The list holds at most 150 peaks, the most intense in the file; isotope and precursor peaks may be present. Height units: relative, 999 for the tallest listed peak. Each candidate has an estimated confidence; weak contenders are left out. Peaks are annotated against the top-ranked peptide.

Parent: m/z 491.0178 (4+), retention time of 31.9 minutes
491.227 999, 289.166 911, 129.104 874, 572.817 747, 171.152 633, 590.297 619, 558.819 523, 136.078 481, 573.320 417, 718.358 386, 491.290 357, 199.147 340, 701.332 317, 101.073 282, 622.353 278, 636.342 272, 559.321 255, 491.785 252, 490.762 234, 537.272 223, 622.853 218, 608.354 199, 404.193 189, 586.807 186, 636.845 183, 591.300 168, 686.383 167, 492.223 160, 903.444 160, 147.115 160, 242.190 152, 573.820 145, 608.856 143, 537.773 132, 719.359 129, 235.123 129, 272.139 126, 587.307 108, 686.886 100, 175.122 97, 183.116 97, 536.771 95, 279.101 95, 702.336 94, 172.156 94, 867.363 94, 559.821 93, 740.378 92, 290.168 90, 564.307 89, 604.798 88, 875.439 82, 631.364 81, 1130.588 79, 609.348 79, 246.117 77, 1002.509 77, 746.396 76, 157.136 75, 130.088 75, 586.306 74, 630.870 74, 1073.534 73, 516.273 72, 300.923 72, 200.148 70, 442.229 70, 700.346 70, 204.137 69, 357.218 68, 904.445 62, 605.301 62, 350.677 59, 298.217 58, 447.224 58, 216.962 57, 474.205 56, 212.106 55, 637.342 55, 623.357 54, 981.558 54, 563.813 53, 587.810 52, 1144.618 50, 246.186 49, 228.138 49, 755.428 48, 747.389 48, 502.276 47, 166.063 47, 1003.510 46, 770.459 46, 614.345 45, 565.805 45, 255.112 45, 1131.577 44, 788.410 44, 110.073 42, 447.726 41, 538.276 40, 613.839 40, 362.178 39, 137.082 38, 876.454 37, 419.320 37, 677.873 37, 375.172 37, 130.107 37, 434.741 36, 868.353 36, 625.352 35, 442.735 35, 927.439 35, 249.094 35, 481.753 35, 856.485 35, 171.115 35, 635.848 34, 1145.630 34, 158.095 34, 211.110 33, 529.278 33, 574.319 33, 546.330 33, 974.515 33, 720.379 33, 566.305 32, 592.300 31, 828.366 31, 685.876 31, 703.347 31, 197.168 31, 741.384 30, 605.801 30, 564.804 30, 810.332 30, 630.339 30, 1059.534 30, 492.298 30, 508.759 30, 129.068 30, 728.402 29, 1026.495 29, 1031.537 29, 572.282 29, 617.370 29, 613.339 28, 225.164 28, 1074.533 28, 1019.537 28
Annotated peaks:
101.073	Q immonium
136.078	Y immonium
137.082	Y immonium M+1
158.095	y1-NH3+
175.122	y1+
212.106	internal PN
225.164	b2-NH3+
228.138	internal VQ
242.190	b2+
246.117	y4++
272.139	y2-NH3+
289.166	y2+
290.168	y2+ M+1
350.677	y6-H2O++
357.218	b3+
375.172	internal PNY
404.193	y3+
474.205	y4-NH3+
563.813	b10-H2O++
564.307	b10-NH3++
564.804	b10-NH3++ M+1
572.282	y5-H2O+
572.817	b10++
573.320	b10++ M+1
573.820	b10++ M+2
574.319	b10++ M+3
590.297	y5+
591.300	y5+ M+1
592.300	y5+ M+2
613.339	b11-H2O++
613.839	b11-NH3++
622.353	b11++
622.853	b11++ M+1
623.357	b11++ M+2
677.873	b12-NH3++
686.383	b12++
686.886	b12++ M+1
700.346	y6-H2O+
701.332	y6-NH3+
702.336	y6-NH3+ M+1
718.358	y6+
719.359	y6+ M+1
770.459	b7+
981.558	b9+
1144.618	b10+
1145.630	b10+ M+1
What it could be:
  LKDGTVRPNYVQVSDNR - 99%
Precursor mass error: +15.0 ppm
Explained intensity: 40%
Backbone bonds with an ion: 11 of 16
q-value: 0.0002
Protein match: WxL domain-containing protein (CKN69_03075, A0A2R8A4H6)
Species: Carnobacterium divergens
Observed mass: 1960.042 Da
Likely interfering peptide: VVVVGC(+57.02)THAGTAAVK, 3+, precursor 490.28. Ions: y1+ 147.115, b2+ 199.147, y2+ 246.186, b3+ 298.217, y6+ 546.330, b6+ 614.345, y7+ 617.370

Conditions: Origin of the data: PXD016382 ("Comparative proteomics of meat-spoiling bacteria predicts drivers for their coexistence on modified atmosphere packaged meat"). The sample was digested using trypsin. Instrument = Q Exactive HF-X; fragmentation = HCD.